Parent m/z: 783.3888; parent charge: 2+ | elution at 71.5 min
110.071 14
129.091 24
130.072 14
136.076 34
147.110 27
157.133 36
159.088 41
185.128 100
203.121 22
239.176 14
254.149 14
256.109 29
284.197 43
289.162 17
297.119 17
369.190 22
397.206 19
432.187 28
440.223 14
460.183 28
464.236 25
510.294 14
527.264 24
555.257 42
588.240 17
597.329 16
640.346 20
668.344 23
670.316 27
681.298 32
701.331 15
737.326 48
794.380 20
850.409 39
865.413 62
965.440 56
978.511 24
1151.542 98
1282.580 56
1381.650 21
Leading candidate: IAVMSVDLGSEWMK
Posterior probability: 99%
Competing matches: none
Modified residues: none | Monoisotopic mass: 1564.7629 Da | Matched intensity: 44% | Bonds covered: 7 of 13 | Precursor neutral mass: 1564.763 Da
What each peak is:
mz,ion
157.133,a2
185.128,b2
284.197,b3
460.183,GSEW internal
464.236,y3
737.326,y6
850.409,y7
965.440,y8
1151.542,y10
1282.580,y11
1381.650,y12

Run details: The sample originates from Acipenser baerii. The digesting enzyme was trypsin. The mass spectrometer was Orbitrap Exploris 480.